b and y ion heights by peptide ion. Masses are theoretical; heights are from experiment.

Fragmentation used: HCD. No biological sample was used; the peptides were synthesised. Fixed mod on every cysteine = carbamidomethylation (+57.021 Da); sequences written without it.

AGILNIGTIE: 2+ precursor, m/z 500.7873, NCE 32
129.07/2 b2
148.06/100 y1
242.15/36 b3
261.14/41 y2
355.23/11 b4
419.21/7 y4
469.28/12 b5
532.30/5 y5
582.36/11 b6
639.38/4 b7
740.43/9 b8

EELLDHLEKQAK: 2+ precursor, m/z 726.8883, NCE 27
147.11/22 y1
218.15/46 y2
259.09/49 b2
346.21/17 y3
372.18/51 b3
427.25/25 y7²⁺
474.30/43 y4
484.76/14 y8²⁺
485.26/18 b4
541.30/26 y9²⁺
597.85/100 y10²⁺
600.29/31 b5
603.35/29 y5
618.32/6 b10²⁺
653.84/47 b11²⁺
662.37/28 y11²⁺
716.43/36 y6
737.35/28 b6
850.43/18 b7
853.49/90 y7
968.52/76 y8
979.47/35 b8
1081.60/26 y9
1107.57/22 b9
1194.68/11 y10
1235.63/14 b10
1306.66/26 b11

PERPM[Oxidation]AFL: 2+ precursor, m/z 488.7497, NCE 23
132.10/17 y1
227.10/5 b2
279.17/19 y2
314.15/4 b5²⁺
349.67/26 b6²⁺
383.20/9 b3
423.20/100 b7²⁺
594.30/6 y5
627.29/8 b5
698.33/35 b6
750.40/9 y6
845.40/32 b7
879.44/7 y7

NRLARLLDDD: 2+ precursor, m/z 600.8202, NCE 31
134.04/1 y1
249.07/6 y2
271.15/4 b2
306.19/6 b5²⁺
362.73/3 b6²⁺
364.10/4 y3
384.24/2 b3
419.27/8 b7²⁺
455.27/2 b4
476.79/79 b8²⁺
477.18/2 y4
534.30/100 b9²⁺
543.80/22 y9²⁺
590.27/2 y5
611.37/2 b5
746.37/2 y6
817.41/4 y7
930.49/12 y8

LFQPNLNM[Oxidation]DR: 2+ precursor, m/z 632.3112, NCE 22
175.12/1 y1
261.16/19 b2
389.22/41 b3
389.68/1 y6²⁺
437.18/2 y3
438.21/13 y7²⁺
502.23/31 y8²⁺
551.22/8 y4
575.77/5 y9²⁺
600.31/2 b5
664.31/2 y5
713.40/2 b6
778.35/2 y6
875.40/100 y7
1003.46/9 y8

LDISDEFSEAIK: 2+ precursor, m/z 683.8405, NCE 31
147.11/11 y1
229.12/63 b2
260.20/7 y2
331.23/15 y3
342.20/9 b3
429.23/5 b4
460.28/8 y4
544.26/2 b5
547.31/20 y5
569.78/3 y10²⁺
694.38/22 y6
823.42/20 y7
938.45/37 y8
1025.48/100 y9
1138.56/26 y10
1253.59/17 y11

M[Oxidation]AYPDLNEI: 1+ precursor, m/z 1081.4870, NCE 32
219.08/39 b2
375.19/9 y3
382.14/85 b3
594.22/4 b5
700.35/100 y6
707.31/9 b6
863.41/20 y7
950.39/7 b8

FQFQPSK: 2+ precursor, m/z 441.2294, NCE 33
147.11/9 y1
234.14/11 y2
276.13/34 b2
331.20/100 y3
459.26/4 y4
606.32/27 y5
734.38/7 y6

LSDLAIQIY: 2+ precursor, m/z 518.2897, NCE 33
182.08/100 y1
295.17/16 y2
423.22/14 y3
500.27/14 b5
613.36/20 b6
741.41/73 b7
854.50/22 b8
922.49/27 y8

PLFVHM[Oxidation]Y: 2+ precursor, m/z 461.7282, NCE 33
182.08/48 y1
211.14/66 b2
297.67/40 b5²⁺
329.12/33 y2
358.21/32 b3
371.19/12 b6²⁺
457.28/21 b4
466.18/100 y3
565.24/19 y4
594.34/16 b5
712.31/58 y5
825.40/37 y6

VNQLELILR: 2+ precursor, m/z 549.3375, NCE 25
175.12/12 y1
214.12/44 b2
288.20/26 y2
342.18/45 b3
401.29/24 y3
442.78/19 y7²⁺
455.26/12 b4
499.80/31 y8²⁺
514.37/39 y4
584.30/5 b5
643.41/100 y5
697.39/4 b6
756.50/88 y6
810.47/4 b7
884.56/77 y7
923.56/2 b8
998.60/16 y8

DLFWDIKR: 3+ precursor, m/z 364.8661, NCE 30
175.12/26 y1
208.65/16 y3²⁺
229.12/9 b2
266.17/3 y4²⁺
303.21/22 y2
359.21/24 y5²⁺
416.30/32 y3
432.74/18 y6²⁺
531.32/100 y4
717.40/39 y5

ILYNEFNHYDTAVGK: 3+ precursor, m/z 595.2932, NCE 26
147.11/1 y1
204.13/8 y2
227.18/16 b2
303.20/3 y3
475.29/3 y5
576.28/3 y10²⁺
590.31/2 y6
640.80/4 y11²⁺
697.82/15 y12²⁺
753.38/3 y7
779.35/100 y13²⁺
835.89/28 y14²⁺
890.44/2 y8
1004.48/2 y9
1151.55/2 y10

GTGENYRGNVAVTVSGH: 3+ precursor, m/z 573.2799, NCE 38
156.08/100 y1
159.08/15 b2
213.10/38 y2
300.13/53 y3
399.20/17 y4
500.25/27 y5
599.31/12 y6
630.33/3 y12²⁺
670.35/5 y7
687.35/2 y13²⁺
778.35/1 b7
780.38/1 y15²⁺
949.41/11 b9
1048.48/2 b10
1119.52/4 b11
1218.59/2 b12